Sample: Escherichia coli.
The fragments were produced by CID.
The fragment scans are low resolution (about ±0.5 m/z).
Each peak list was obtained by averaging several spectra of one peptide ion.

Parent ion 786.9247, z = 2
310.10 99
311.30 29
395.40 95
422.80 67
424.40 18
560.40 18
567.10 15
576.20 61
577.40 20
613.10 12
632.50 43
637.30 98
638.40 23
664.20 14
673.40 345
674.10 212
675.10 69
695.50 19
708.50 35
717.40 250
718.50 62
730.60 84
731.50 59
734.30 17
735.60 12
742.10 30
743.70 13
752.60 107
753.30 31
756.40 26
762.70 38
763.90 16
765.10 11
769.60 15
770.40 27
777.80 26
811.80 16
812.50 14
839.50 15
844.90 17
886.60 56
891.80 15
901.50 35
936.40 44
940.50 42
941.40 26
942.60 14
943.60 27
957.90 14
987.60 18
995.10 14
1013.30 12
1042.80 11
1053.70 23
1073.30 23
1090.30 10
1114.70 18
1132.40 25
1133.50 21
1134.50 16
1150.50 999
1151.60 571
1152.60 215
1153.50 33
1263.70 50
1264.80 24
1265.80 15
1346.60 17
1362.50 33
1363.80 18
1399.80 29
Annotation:
- 1150.50: y(9)
- 1151.60: y(9) 13C
- 717.40: b(7)-NH3
- 752.60: y(5)
- 310.10: b(3)
- 637.30: y(4)
- 395.40: a(4)
- 730.60: y(12)++
- 718.50: b(7)-NH3 13C
- 1263.70: y(10)
- 936.40: b(9)
- 632.50: y(10)++
- 940.50: y(7)
- 1362.50: y(11)
- 941.40: y(7) 13C
- 777.80: parent-H2O++
- 1132.40: y(9)-H2O
- 1264.80: y(10) 13C
- 638.40: y(4) 13C
Best hit: IPVIPLTSDWFER (0.99)
Modified residues: none
Monoisotopic mass: 1571.8348 Da
Intensity explained: 58%
Cleavages seen: 7 of 12